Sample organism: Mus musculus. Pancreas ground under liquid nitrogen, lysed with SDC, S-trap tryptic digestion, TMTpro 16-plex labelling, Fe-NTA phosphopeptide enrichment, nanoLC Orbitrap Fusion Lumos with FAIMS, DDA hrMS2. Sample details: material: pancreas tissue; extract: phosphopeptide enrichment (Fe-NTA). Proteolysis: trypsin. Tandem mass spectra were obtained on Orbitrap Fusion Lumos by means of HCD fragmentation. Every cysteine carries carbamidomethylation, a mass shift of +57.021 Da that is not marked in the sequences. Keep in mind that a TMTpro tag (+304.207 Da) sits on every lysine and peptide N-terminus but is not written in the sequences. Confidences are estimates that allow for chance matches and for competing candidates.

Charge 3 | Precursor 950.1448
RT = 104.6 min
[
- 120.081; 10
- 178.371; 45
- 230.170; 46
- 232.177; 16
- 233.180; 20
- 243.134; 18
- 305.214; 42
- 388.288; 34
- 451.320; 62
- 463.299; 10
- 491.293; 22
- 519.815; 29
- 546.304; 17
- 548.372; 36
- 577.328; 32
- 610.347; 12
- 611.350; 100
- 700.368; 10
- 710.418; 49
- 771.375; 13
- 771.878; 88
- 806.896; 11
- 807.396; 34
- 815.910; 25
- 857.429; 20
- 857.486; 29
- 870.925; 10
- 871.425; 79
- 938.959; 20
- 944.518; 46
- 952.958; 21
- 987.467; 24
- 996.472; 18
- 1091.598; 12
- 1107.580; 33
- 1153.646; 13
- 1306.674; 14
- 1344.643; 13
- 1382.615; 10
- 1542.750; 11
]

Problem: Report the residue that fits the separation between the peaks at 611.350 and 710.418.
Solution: A residue mass of 99.068, that of valine (V), matches the observed gap of 99.068.

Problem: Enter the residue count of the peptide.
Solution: It has 15 residues.

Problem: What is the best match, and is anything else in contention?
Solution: WKDDNCDAQYSFVCK (prob. 0.99)

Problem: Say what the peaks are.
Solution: Imm-F (120.081), tag ion (305.214), y1 (451.320), a1 (463.299), b1 (491.293), b3^2+ (519.815), b4^2+ (577.328), y2 (611.350), y3 (710.418), b7^2+ (771.878), b8^2+ (807.396), y4 (857.486), b9^2+ (871.425), y5 (944.518), b10^2+ (952.958), b11-18^2+ (987.467), b11^2+ (996.472), y6 (1107.580), b4 (1153.646), y8 (1306.674), b7 (1542.750)

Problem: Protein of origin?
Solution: Lithostathine-1 (Reg1, P43137), residues 148 to 162.

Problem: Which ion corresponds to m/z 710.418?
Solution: The peak at m/z 710.418 is y3: the last 3 residues (VCK), charge 1+.

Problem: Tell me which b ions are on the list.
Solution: b1, b3, b4, b7, b8, b9, b10 and b11.

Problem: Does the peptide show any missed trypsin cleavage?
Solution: Total missed: 1 (after K2).